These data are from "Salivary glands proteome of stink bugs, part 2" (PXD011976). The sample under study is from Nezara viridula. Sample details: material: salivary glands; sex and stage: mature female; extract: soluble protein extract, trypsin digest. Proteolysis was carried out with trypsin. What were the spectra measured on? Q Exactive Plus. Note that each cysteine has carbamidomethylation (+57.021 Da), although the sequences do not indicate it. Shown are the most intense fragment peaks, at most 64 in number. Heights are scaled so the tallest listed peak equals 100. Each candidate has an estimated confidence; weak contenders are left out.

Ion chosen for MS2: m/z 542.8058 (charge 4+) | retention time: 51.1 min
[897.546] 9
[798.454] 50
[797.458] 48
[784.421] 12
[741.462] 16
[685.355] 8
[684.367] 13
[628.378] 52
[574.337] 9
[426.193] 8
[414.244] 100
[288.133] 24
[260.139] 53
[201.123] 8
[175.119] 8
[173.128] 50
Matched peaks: 175.119 (y1) | 414.244 (y4) | 628.378 (y6) | 741.462 (y7) | 897.546 (y9) | 201.123 (b2) | 685.355 (b7) | 784.421 (b8) | 797.458 (y16-H2O(2+)) | 426.193 (b5-H2O) | 173.128 (a2)
Candidate: SLGADLQVVTGTEGVLTLPAAR 0.90
PTMs: none
Molecular formula: C94H162N26O32
Precursor mass error: +4.3 ppm
Explained intensity: 68%
Backbone bonds with an ion: 8 of 21
Observed mass: 2167.194 Da
Order not fixed by the main ion series: S1-L2, G3-Q7, V9-E13, G14-V15, T17-L18, P19-A21